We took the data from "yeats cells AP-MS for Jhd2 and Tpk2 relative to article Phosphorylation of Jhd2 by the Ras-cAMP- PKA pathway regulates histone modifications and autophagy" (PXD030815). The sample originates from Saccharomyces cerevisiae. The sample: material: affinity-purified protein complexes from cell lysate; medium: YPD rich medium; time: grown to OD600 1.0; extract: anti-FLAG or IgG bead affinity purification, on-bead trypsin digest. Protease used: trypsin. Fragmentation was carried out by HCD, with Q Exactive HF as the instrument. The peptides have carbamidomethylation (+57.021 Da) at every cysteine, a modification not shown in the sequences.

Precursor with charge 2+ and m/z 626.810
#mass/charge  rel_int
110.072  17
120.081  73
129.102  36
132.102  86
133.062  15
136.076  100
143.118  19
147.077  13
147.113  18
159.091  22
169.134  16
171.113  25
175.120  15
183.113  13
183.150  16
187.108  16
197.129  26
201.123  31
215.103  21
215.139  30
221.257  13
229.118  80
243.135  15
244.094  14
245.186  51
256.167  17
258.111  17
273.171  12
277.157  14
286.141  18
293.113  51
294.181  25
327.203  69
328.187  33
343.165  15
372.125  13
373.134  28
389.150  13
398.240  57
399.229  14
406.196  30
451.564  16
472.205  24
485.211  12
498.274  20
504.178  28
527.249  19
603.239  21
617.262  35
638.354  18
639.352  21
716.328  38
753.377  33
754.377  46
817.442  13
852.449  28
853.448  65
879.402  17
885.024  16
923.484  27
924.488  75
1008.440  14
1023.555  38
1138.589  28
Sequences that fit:
1. VDQEMLYEII (prob. 99%)
Modifications: none | Cleavages seen: 7 of 9 | Protein match: Suppressor of kinetochore protein 1 (SKP1, P52286) | Organism: Saccharomyces cerevisiae | Observed mass: 1251.605 Da | Specificity: one end was not made by the enzyme | Residues whose order the peaks leave open: V1-D2, Y7-E8
Annotated peaks: 132.102 is y1; 136.076 is imm. Y; 187.108 is a2; 215.103 is b2; 245.186 is y2; 343.165 is b3; 373.134 is int. DQE; 389.150 is int. QEM; 406.196 is int. LYE; 472.205 is b4; 504.178 is int. DQEM; 603.239 is b5; 716.328 is b6; 1008.440 is b8